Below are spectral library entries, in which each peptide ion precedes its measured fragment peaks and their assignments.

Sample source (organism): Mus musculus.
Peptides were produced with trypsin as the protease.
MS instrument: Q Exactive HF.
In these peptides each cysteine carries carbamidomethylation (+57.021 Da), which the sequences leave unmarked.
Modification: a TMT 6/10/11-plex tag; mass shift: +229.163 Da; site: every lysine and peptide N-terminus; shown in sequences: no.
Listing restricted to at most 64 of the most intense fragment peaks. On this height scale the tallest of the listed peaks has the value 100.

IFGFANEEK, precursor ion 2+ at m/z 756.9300
(100.104, 2)
(101.072, 2)
(102.056, 3) Imm-E
(110.072, 26)
(120.081, 10) Imm-F
(136.076, 12)
(148.061, 3)
(156.123, 2)
(158.093, 2)
(173.150, 5)
(175.120, 3)
(175.157, 2)
(176.160, 6)
(181.097, 2)
(183.149, 3)
(186.153, 5)
(188.160, 7)
(207.124, 3)
(229.167, 3)
(230.171, 100) tag ion
(235.119, 2)
(248.181, 4)
(273.213, 4)
(287.193, 3)
(301.208, 2)
(301.244, 3)
(313.244, 2)
(315.187, 4)
(315.260, 12) a1
(329.240, 3)
(331.218, 2)
(343.255, 14) b1
(376.276, 24) y1
(386.261, 4)
(447.314, 2)
(456.339, 3)
(458.282, 2)
(463.309, 2)
(471.314, 2)
(473.329, 4)
(487.309, 3) y2-H2O
(490.324, 4) b2
(505.320, 4) y2
(547.346, 4) b3
(556.864, 3)
(572.362, 4)
(574.378, 3)
(594.318, 2)
(627.404, 3)
(634.361, 2) y3
(643.399, 3)
(666.419, 3) a4
(694.411, 4) b4
(725.435, 3)
(746.442, 2)
(748.404, 2) y4
(765.452, 2) b5
(780.431, 2)
(780.928, 2)
(819.444, 2) y5
(1023.534, 2) y7
(1170.595, 3) y8
(1353.692, 2)
(1354.693, 5)
Confidence: 99%

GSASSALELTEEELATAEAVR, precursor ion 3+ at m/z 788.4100
(101.072, 12)
(102.056, 28) Imm-E
(120.081, 28)
(155.082, 14)
(173.092, 11)
(175.119, 28) y1
(197.129, 12)
(200.140, 11)
(213.088, 10)
(215.140, 12)
(230.171, 82) tag ion
(231.098, 14)
(241.083, 14)
(242.150, 15)
(243.109, 10)
(243.134, 15)
(259.093, 15)
(268.166, 16)
(301.208, 20)
(336.680, 13)
(343.688, 28)
(345.225, 15) y3
(376.276, 74)
(400.230, 26)
(402.227, 11)
(414.292, 21)
(429.267, 19)
(477.267, 19)
(485.329, 13)
(505.320, 35)
(512.786, 11)
(513.287, 12)
(545.305, 11) y5
(558.309, 30)
(576.356, 46)
(599.373, 19)
(601.318, 12) b5-H2O
(619.326, 28) b5
(646.353, 22) y6
(662.369, 14) a6
(686.369, 100)
(690.363, 77) b6
(693.415, 39)
(705.399, 35)
(713.417, 14)
(717.391, 31) y7
(764.455, 11)
(772.385, 11) y14-NH3²⁺
(799.455, 38)
(803.448, 43) b7
(830.475, 20) y8
(834.443, 35)
(870.490, 33)
(932.491, 57) b8
(947.526, 11)
(953.530, 16)
(959.519, 13) y9
(971.538, 22)
(1025.566, 15)
(1028.522, 15)
(1042.576, 21)
(1045.574, 17) b9
(1062.574, 11)
(1088.562, 11) y10
Confidence: 99%

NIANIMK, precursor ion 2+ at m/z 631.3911
(100.104, 1)
(101.071, 2)
(110.072, 12)
(120.081, 6)
(124.087, 1)
(136.076, 5)
(156.123, 1)
(159.092, 2)
(173.150, 5)
(175.119, 5)
(175.157, 3)
(176.160, 7)
(186.087, 1)
(186.153, 5)
(188.160, 10)
(200.140, 1)
(229.167, 2)
(230.171, 100) tag ion
(247.197, 1)
(248.181, 5)
(273.213, 5)
(287.192, 1)
(299.172, 2) int(IAN)
(299.190, 1)
(301.208, 1)
(301.244, 4)
(313.244, 1)
(315.260, 11)
(316.218, 5) a1
(329.239, 4)
(343.254, 17)
(344.214, 21) b1
(345.196, 1)
(376.277, 23) y1
(400.277, 2)
(429.304, 6) a2
(433.299, 2)
(447.316, 1)
(456.339, 2)
(457.300, 7) b2
(457.334, 1)
(471.314, 12)
(477.324, 7)
(489.360, 2)
(507.317, 6) y2
(528.336, 7) b3
(556.404, 1)
(584.397, 4)
(590.406, 2)
(601.347, 1)
(620.400, 1) y3
(642.379, 14) b4
(643.371, 1)
(671.428, 4)
(677.441, 4)
(734.445, 3) y4
(755.462, 4) b5
(790.525, 2)
(805.480, 4) y5
(901.554, 1)
(918.580, 2)
(1103.684, 2)
(1105.694, 1)
(1106.644, 1)
Confidence: 99%

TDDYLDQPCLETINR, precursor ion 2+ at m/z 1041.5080
(101.072, 4) Imm-Q
(112.087, 8) Imm-R-NH3
(115.087, 9)
(116.071, 3)
(136.076, 6) Imm-Y
(138.055, 6)
(155.082, 3)
(157.072, 3)
(158.093, 4) y1-NH3
(173.150, 7)
(175.119, 33) y1
(176.160, 7)
(186.153, 9)
(187.144, 3) int(TI-CO)
(188.160, 9)
(215.139, 3) int(TI)
(228.135, 4) int(IN)
(230.096, 7) int(PC-CO)
(230.171, 60) tag ion
(244.094, 7) int(DQ)
(248.181, 2)
(255.109, 6)
(258.091, 23) int(PC)
(272.136, 13) y2-NH3
(289.163, 4) y2
(302.587, 8)
(303.223, 10) a1
(331.218, 14) b1
(369.123, 9)
(371.175, 12) int(PCL)
(376.277, 3)
(402.246, 4) y3
(419.216, 3)
(446.246, 32) b2
(454.211, 6)
(464.256, 3)
(489.288, 8)
(500.218, 10) int(PCLE)
(503.294, 25) y4
(517.248, 2)
(561.273, 100) b3
(583.254, 9)
(601.267, 3) int(PCLET)
(632.335, 3) y5
(696.338, 9) a4
(724.337, 29) b4
(809.424, 7) a5
(837.421, 16) b5
(905.452, 3) y7
(912.434, 7)
(952.448, 56) b6
(969.473, 9)
(1002.507, 22) y8
(1052.511, 8) a7
(1062.489, 3) b7-H2O
(1080.504, 22) b7
(1112.549, 9) y9-H2O
(1113.541, 20) y9-NH3
(1130.566, 32) y9
(1245.585, 9) y10
(1521.732, 7) y12
(1522.736, 8) y12 isotope
(1924.869, 3)
(1926.875, 3)
Confidence: 99%